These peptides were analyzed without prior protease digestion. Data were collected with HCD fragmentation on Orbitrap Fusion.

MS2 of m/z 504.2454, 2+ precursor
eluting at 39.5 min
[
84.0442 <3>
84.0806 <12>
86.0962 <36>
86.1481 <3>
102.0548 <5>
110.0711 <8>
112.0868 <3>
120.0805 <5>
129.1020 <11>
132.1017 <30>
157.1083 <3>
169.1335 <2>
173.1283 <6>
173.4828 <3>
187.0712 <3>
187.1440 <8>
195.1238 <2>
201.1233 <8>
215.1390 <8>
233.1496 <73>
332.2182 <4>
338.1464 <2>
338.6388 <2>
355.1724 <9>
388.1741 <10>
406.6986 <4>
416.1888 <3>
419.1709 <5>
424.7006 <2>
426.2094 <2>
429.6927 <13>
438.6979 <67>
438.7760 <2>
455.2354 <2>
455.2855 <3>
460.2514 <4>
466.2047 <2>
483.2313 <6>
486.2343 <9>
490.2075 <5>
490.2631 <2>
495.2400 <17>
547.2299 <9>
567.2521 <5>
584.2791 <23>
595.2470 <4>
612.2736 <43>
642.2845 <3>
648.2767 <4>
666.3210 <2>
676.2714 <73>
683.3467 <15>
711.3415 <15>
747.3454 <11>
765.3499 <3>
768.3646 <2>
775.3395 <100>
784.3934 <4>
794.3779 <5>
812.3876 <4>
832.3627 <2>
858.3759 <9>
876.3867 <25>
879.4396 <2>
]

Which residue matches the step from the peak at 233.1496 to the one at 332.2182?
Gap 99.0686: valine (V), residue mass 99.0684.

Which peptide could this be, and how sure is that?
* RM[+15.9949]DAGEVTL (confidence 99%)

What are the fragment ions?
imm(E-H2O) (84.04); imm(L/I) (86.10); imm(E) (102.05); imm(R-NH3) (112.09); y1+ (132.10); int VT-CO (173.13); int DA (187.07); int VT (201.12); y2-H2O+ (215.14); y2+ (233.15); y3+ (332.22); b6++ (338.64); b3-CH4SO+ (355.17); b7++ (388.17); b3+ (419.17); b4-CH4SO+ (426.21); b8-H2O++ (429.69); b8++ (438.70); b5-CH4SO+ (483.23); b4+ (490.21); precursor-H2O++ (495.24); b5+ (547.23); b6-CH4SO+ (612.27); a6+ (648.28); b6+ (676.27); b7-CH4SO+ (711.34); a7+ (747.35); b7+ (775.34); b8-CH4SO+ (812.39); b8-H2O+ (858.38); b8+ (876.39)

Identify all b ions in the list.
b3, b4, b5, b6, b7 and b8.

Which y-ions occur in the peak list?
y1, y2 and y3.

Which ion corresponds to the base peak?
The peak at m/z 775.3395 belongs to b7+, i.e. the first 7 residues (RMDAGEV), charge 1+.